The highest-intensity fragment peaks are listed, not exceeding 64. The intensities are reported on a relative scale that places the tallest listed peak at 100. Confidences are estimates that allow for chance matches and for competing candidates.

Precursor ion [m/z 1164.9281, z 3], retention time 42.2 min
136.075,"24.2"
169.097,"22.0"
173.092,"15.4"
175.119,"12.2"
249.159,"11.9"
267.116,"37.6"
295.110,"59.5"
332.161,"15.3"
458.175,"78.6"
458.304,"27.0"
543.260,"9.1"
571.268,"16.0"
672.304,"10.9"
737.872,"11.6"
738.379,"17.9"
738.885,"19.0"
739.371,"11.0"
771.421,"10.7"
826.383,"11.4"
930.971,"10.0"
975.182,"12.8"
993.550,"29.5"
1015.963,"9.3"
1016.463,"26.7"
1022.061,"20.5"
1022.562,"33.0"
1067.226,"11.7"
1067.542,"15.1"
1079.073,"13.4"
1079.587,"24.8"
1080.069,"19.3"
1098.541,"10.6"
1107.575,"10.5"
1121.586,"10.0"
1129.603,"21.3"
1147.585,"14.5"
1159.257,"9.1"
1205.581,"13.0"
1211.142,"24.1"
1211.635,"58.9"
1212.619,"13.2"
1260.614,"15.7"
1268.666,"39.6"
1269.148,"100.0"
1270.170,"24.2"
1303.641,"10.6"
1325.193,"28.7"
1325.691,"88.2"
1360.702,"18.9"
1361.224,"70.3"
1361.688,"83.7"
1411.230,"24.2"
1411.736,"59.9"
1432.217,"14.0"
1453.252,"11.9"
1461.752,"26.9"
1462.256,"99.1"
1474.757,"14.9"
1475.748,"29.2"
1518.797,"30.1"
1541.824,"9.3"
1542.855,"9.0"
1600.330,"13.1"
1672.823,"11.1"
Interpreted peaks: 1325.691 [y24++ iso1]; 458.175 [b3]; 1411.736 [y26++ iso1]; 295.110 [b2]; 1211.635 [y22++ iso1]; 1268.666 [y23++]; 267.116 [a2]; 1022.562 [y19++ iso1]; 993.550 [y18++]; 1325.193 [y24++]; 458.304 [y4]; 1461.752 [y27++]; 136.075 [imm Y]; 1411.230 [y26++]; 1211.142 [y22++]; 1129.603 [y21++]; 1022.061 [y19++]; 1360.702 [y25++]; 571.268 [b4]; 1079.073 [y20++]; 175.119 [y1]; 1453.252 [y27-NH3++]; 826.383 [b7-H2O]; 1672.823 [y30-NH3++]; 672.304 [b5]; 771.421 [y14++]; 1541.824 [y14]; 543.260 [a4]; 1159.257 [prec-NH3+++]
Leading candidate: MYYITTAIDYTNGPPHIGHAYEKVLADVLAR
Estimated confidence: very high, 99%
Mods: none
Chemical formula: C160H242N40O46S
Matched intensity: 50%
Bonds covered: 15 of 30
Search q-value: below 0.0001
Taxon: Akkermansia muciniphila
Residues whose order the peaks leave open: M1-Y2, P14-I17, G18-D27, V28-A30

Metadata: Sample species: Akkermansia muciniphila ATCC BAA-835. The sample: strain: MucT (ATCC BAA-835); material: cells; medium: basal medium; treatment: vehicle control; time: 12 h. The protease used was trypsin. Acquisition: HCD on Orbitrap Exploris 480.